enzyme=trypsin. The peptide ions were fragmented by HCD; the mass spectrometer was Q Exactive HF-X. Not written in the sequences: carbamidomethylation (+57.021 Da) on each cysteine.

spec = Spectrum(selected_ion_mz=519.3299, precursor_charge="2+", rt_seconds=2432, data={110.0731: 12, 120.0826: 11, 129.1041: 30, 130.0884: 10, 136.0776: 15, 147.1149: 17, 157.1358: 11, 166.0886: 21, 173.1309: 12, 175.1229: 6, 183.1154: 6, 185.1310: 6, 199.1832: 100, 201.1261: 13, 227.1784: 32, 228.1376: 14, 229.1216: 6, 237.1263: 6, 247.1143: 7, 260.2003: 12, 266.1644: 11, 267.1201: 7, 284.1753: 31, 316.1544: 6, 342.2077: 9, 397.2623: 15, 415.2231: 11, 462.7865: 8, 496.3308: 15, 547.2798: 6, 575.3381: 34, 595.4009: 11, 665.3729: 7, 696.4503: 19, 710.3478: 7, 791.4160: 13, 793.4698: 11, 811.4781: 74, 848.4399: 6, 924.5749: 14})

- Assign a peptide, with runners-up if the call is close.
  LLDTVVIHK
Posterior probability: 99%

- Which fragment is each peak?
  imm. H 110.0731
y1-H2O 129.1041
y1-NH3 130.0884
y1 147.1149
int(TV-CO) 173.1309
int(TV-H2O) 183.1154
a2 199.1832
int(TV) 201.1261
b2 227.1784
int(LD) 229.1216
y2-H2O 266.1644
y2 284.1753
int(DTV) 316.1544
b3 342.2077
y3 397.2623
int(DTVV) 415.2231
y8²⁺ 462.7865
y4 496.3308
y5 595.4009
y6 696.4503
y7-H2O 793.4698
y7 811.4781

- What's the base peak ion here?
  The peak at m/z 199.1832 is the ion a2, which here means the first 2 residues (LL), charge 1+, minus CO.